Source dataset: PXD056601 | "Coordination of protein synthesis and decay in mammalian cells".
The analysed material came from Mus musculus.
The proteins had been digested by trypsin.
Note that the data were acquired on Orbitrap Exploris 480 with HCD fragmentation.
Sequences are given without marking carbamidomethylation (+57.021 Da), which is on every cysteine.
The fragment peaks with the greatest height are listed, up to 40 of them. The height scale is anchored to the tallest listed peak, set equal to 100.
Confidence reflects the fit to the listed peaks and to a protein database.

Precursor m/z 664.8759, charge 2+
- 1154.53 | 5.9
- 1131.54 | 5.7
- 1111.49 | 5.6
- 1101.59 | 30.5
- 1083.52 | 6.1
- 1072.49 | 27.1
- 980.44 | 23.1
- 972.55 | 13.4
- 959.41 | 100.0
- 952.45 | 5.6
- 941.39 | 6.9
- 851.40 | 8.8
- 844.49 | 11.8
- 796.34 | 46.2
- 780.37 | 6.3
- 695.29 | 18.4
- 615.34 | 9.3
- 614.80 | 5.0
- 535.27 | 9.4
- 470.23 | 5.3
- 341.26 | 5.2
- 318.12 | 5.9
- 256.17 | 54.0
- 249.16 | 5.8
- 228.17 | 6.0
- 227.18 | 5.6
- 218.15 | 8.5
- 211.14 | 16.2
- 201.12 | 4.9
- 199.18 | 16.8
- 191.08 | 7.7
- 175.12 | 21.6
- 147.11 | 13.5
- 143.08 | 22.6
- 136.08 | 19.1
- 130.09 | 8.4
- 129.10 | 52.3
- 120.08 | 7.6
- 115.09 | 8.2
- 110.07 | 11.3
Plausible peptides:
* VKEQSLENLIR	90%
Chemical formula: C57H101N17O19
Calculated mass: 1327.7460 Da
Bonds covered: 5 of 10
Protein: Diphthine methyl ester synthase (Dph5, Q9CWQ0)
Residues: 167-177
Organism: Mus musculus
Precursor neutral mass: 1327.737 Da
Stretches of unproven order: S5-I10
Fragment annotation:
- 1154.53 | 5.9 <?>
- 1131.54 | 5.7 <?>
- 1111.49 | 5.6 <?>
- 1101.59 | 30.5 <y9>
- 1083.52 | 6.1 <?>
- 1072.49 | 27.1 <?>
- 980.44 | 23.1 <?>
- 972.55 | 13.4 <y8>
- 959.41 | 100.0 <?>
- 952.45 | 5.6 <?>
- 941.39 | 6.9 <?>
- 851.40 | 8.8 <?>
- 844.49 | 11.8 <y7>
- 796.34 | 46.2 <?>
- 780.37 | 6.3 <?>
- 695.29 | 18.4 <?>
- 615.34 | 9.3 <y10^2>
- 614.80 | 5.0 <?>
- 535.27 | 9.4 <?>
- 470.23 | 5.3 <?>
- 341.26 | 5.2 <?>
- 318.12 | 5.9 <?>
- 256.17 | 54.0 <?>
- 249.16 | 5.8 <?>
- 228.17 | 6.0 <b2>
- 227.18 | 5.6 <?>
- 218.15 | 8.5 <?>
- 211.14 | 16.2 <b2-NH3>
- 201.12 | 4.9 <?>
- 199.18 | 16.8 <?>
- 191.08 | 7.7 <?>
- 175.12 | 21.6 <y1>
- 147.11 | 13.5 <?>
- 143.08 | 22.6 <?>
- 136.08 | 19.1 <?>
- 130.09 | 8.4 <?>
- 129.10 | 52.3 <?>
- 120.08 | 7.6 <?>
- 115.09 | 8.2 <?>
- 110.07 | 11.3 <?>
Likely also present: RPTDYFAEMAK, charge 2, m/z 664.82; its peaks: y1 147.11, y2 218.15, b4 470.23, b6 780.37, b7 851.40, b8 980.44, b9 1111.49